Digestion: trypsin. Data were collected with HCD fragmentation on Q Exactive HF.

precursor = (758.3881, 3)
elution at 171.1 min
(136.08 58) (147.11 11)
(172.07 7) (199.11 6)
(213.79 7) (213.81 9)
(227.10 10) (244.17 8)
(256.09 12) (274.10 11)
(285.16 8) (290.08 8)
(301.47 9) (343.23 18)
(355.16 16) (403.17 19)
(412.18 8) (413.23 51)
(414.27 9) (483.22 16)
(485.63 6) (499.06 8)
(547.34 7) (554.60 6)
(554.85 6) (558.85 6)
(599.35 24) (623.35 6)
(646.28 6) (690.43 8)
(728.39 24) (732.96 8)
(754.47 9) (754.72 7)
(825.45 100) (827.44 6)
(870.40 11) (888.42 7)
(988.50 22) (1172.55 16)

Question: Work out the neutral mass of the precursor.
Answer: 2272.142 Da, obtained as 3 × (m/z − 1.00728).

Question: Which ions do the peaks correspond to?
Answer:
m/z 825.45: y_8
m/z 136.08: imm(Y)
m/z 413.23: y_8(2+)
m/z 599.35: y_6
m/z 728.39: y_7
m/z 988.50: y_9
m/z 403.17: internal LC(cam)E
m/z 343.23: y_3
m/z 1172.55: b_11
m/z 483.22: internal PEGQA
m/z 355.16: b_4-H2O
m/z 256.09: b_3-H2O
m/z 147.11: y_1
m/z 870.40: b_8-H2O
m/z 274.10: b_3
m/z 227.10: internal PE
m/z 414.27: y_4
m/z 412.18: internal PEGQ
m/z 285.16: internal ING
m/z 290.08: internal C(cam)E
m/z 888.42: b_8
m/z 172.07: internal NG
m/z 199.11: internal PE-CO
m/z 646.28: b_6

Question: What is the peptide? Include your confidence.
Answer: DGTVLC(cam)ELINGLYPEGQAPVK, very strong